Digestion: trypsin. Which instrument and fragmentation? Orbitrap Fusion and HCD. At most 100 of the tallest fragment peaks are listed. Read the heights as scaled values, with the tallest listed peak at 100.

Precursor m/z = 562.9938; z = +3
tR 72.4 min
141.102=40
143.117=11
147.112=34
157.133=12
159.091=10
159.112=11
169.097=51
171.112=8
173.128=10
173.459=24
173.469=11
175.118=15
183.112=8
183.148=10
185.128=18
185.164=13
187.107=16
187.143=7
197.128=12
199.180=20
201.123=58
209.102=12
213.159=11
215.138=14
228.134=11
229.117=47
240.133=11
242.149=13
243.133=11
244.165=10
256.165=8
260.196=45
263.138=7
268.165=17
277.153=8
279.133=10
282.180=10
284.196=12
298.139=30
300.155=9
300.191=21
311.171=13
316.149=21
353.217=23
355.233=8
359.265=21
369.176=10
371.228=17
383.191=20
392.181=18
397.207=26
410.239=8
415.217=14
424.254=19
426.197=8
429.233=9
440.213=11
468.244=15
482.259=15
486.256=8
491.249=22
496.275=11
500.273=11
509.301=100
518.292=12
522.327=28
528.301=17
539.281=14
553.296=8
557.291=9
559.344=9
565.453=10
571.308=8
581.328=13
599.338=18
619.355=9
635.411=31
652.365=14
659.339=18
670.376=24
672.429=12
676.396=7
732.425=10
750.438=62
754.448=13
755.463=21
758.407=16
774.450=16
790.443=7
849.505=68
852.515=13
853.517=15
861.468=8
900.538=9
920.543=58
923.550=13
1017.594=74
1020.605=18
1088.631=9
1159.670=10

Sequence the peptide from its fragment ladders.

The precursor's neutral mass is 1685.960 Da, given m/z 562.9938 and charge 3+.

y series (read from the C-terminus; start 19.018, water plus a proton):
y1 147.112: +128.094 = K
y2 260.196: +113.084 = L/I
y3 359.265: +99.069 = V
y4 522.327: +163.062 = Y
y5 635.411: +113.084 = L/I
y6 750.438: +115.027 = D
y7 849.505: +99.067 = V
y8 920.543: +71.038 = A
y9 1017.594: +97.051 = P
y10 1088.631: +71.037 = A
y11 1159.670: +71.039 = A
From the last y ion up to MH+: 527.30 = residues left unassigned

b ions read from the N-terminal end; the starting point is a proton (1.007):
b2 229.117: +228.110 = perhaps D + L/I, or E + V, or M + P (order unknown)
b3 316.149: +87.032 = S
b4 415.217: +99.068 = V
b5 528.301: +113.084 = L/I
b6 599.338: +71.037 = A
b7 670.376: +71.038 = A

Reading, N- to C-terminus: [gap 228.110]SVLAAPAVDLYVLK (unresolved stretches are given as masses). I and L are not distinguished.

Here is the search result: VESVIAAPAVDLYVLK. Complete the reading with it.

VE accounts for the 228.110 gap (calc. 228.111).
Whole peptide: calculated 1685.960 Da, measured 1685.960.

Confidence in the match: secure
Peak labels: 141.102 internal-AP-CO | 143.117 internal-AV-CO | 147.112 y1 | 157.133 internal-IA-CO | 159.112 internal-SV-CO | 169.097 internal-AP | 171.112 internal-AV | 185.128 internal-IA | 185.164 internal-VI-CO | 187.107 internal-SV | 201.123 a2 | 213.159 internal-VI | 229.117 b2 | 240.133 internal-AAP | 256.165 internal-IAA | 260.196 y2 | 263.138 internal-YV | 268.165 internal-PAV | 277.153 internal-LY | 282.180 internal-SVI-H2O | 284.196 internal-VIA | 298.139 b3-H2O | 300.191 internal-SVI | 311.171 internal-AAPA | 316.149 b3 | 353.217 internal-IAAP | 355.233 internal-VIAA | 359.265 y3 | 371.228 internal-SVIA | 383.191 internal-PAVD | 392.181 internal-DLY | 397.207 b4-H2O | 415.217 b4 | 429.233 internal-ESVI | 491.249 internal-VDLY | 496.275 internal-PAVDL | 509.301 y9++ | 522.327 y4 | 528.301 b5 | 581.328 b6-H2O | 599.338 b6 | 635.411 y5 | 652.365 b7-H2O | 659.339 internal-PAVDLY | 670.376 b7 | 732.425 y6-H2O | 750.438 y6 | 849.505 y7 | 920.543 y8 | 1017.594 y9 | 1088.631 y10 | 1159.670 y11